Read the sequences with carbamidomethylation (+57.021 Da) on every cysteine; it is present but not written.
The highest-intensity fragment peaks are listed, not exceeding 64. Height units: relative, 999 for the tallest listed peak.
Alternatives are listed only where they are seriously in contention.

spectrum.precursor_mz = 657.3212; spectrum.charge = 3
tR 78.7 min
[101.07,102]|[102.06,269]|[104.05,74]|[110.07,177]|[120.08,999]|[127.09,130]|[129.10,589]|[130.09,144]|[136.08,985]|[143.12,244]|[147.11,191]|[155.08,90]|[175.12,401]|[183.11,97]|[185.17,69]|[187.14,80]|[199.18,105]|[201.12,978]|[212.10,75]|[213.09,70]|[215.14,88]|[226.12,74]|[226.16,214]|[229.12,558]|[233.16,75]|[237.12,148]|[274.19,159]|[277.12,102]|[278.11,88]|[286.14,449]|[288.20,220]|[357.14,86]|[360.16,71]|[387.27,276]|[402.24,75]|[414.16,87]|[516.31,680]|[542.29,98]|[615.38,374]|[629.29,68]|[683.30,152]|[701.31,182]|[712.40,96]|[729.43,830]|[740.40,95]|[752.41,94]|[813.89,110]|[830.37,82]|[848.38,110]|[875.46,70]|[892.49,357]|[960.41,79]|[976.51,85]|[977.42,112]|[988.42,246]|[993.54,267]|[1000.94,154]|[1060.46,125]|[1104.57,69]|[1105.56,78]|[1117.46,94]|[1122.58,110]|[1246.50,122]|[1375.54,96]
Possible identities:
  GPGSDSSLFETYNVELVR [0.99]
Mods: none
Calculated mass: 1968.9429 Da
Precursor error: -0.6 ppm
Share of listed intensity explained: 67%
Bonds covered: 13 of 17
Source protein: InaD-like protein (PATJ, Q8NI35)
Location: 353-370
Precursor neutral mass: 1968.942 Da
Order taken from the database: G1-P2, S4-D5, S6-L8
Identified fragments: 102.06 is immonium E | 120.08 is immonium F | 127.09 is a2+ | 136.08 is immonium Y | 155.08 is b2+ | 175.12 is y1+ | 183.11 is internal SL-H2O | 201.12 is internal SL | 212.10 is b3+ | 229.12 is internal VE | 274.19 is y2+ | 277.12 is internal FE | 278.11 is internal YN | 357.14 is internal PGSD | 387.27 is y3+ | 414.16 is b5+ | 516.31 is y4+ | 615.38 is y5+ | 683.30 is b8-H2O+ | 701.31 is b8+ | 712.40 is y6-NH3+ | 729.43 is y6+ | 830.37 is b9-H2O+ | 848.38 is b9+ | 875.46 is y7-NH3+ | 892.49 is y7+ | 976.51 is y8-NH3+ | 977.42 is b10+ | 993.54 is y8+ | 1060.46 is b11-H2O+ | 1104.57 is y9-H2O+ | 1105.56 is y9-NH3+ | 1122.58 is y9+

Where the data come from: Sample origin: Homo sapiens. Sample conditions: material: kidney tissue; method: LC-MS/MS, Q Exactive HF. Digestion enzyme: trypsin. The fragments were produced by HCD.